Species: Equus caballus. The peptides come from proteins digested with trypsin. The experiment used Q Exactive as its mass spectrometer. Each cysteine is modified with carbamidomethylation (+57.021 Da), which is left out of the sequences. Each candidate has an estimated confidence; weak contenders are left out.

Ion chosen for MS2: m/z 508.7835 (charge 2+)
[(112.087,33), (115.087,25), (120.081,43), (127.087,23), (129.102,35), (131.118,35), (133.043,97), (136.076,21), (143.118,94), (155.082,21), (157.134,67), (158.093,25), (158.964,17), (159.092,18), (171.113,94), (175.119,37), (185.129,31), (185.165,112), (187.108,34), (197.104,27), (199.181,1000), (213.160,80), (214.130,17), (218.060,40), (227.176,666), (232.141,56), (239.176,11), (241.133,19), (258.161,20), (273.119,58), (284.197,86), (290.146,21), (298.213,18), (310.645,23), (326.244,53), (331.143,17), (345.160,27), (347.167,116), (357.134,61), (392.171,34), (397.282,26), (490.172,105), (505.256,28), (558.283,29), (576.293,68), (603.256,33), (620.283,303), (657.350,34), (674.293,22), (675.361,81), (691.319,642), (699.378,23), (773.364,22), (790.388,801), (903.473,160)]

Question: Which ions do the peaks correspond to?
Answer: 112.087 immonium R-NH3, 133.043 immonium C(cam), 143.118 internal VA-CO, 157.134 internal AL-CO, 171.113 internal VA, 185.129 internal AL, 185.165 internal LV-CO, 199.181 a2, 213.160 internal LV, 214.130 internal GR, 218.060 internal CG, 227.176 b2, 273.119 y2-NH3, 284.197 internal LVA, 290.146 y2, 310.645 y5^2, 326.244 b3, 331.143 internal LCG, 345.160 internal ALC, 347.167 y3, 397.282 b4, 490.172 y4-NH3, 603.256 y5-NH3, 620.283 y5, 674.293 y6-NH3, 691.319 y6, 773.364 y7-NH3, 790.388 y7, 903.473 y8

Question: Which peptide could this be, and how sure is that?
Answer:
#1 ILVALCGRD [99%]

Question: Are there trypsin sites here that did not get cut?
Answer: 1, after R8.